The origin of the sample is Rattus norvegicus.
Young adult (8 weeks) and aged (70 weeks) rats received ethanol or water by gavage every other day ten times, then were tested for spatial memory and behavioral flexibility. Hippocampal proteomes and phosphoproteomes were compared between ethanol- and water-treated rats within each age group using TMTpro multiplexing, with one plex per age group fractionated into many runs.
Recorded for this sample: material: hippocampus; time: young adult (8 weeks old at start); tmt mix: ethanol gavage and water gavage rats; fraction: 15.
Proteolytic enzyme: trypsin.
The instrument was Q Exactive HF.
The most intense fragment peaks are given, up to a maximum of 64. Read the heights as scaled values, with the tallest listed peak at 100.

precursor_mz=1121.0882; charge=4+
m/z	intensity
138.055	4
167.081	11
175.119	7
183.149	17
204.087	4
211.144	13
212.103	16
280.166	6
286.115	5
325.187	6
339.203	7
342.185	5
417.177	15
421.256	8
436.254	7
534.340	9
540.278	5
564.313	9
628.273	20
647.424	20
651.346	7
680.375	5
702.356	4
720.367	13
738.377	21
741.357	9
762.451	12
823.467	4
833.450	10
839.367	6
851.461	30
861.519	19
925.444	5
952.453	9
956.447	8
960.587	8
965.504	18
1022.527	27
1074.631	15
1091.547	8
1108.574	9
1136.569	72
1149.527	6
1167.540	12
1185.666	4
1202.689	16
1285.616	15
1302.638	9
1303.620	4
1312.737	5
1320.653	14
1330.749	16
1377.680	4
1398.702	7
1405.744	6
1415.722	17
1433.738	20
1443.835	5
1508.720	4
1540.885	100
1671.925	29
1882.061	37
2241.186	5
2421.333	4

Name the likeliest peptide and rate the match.
[TMTpro]-MQSSINGNPSLPNPFGDPNLSQPIMPIQQNVVDILFVR
Reliability: high, 99%

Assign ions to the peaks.
1540.885 (y13), 1136.569 (b8), 1882.061 (y16), 851.461 (b5), 1671.925 (y14), 1022.527 (b7), 738.377 (b4), 628.273 (internal PNPFGD), 647.424 (y5), 1433.738 (b11), 861.519 (y7), 965.504 (b6), 1415.722 (b11-H2O), 183.149 (internal LP-CO), 1330.749 (y11), 212.103 (internal NP), 1202.689 (y10), 417.177 (internal PFGD), 1074.631 (y9), 1320.653 (b10), 211.144 (internal LP), 720.367 (b4-H2O), 762.451 (y6), 833.450 (b5-H2O), 564.313 (b2), 1302.638 (b10-H2O), 1108.574 (a8), 534.340 (y4), 421.256 (y3), 960.587 (y8), 175.119 (y1), 651.346 (b3), 339.203 (internal QPI), 436.254 (b1), 1405.744 (a11), 325.187 (internal LPN), 540.278 (internal PNLSQ), 342.185 (internal PIM), 1312.737 (y11-H2O), 1443.835 (y12), 680.375 (internal PIQQNV), 286.115 (internal NGN), 1185.666 (y10-NH3), 2421.333 (y21), 1303.620 (b10-NH3), 823.467 (a5)

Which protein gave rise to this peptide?
ubiquitinyl hydrolase 1 (Usp9x, A0A0G2K2C7), residues 2250 to 2287.

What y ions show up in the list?
y1, y3, y4, y5, y6, y7, y8, y9, y10, y11, y12, y13, y14, y16 and y21.

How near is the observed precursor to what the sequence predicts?
The expected m/z is 1121.0875, making the error +0.7 ppm.

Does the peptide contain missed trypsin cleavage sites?
Zero.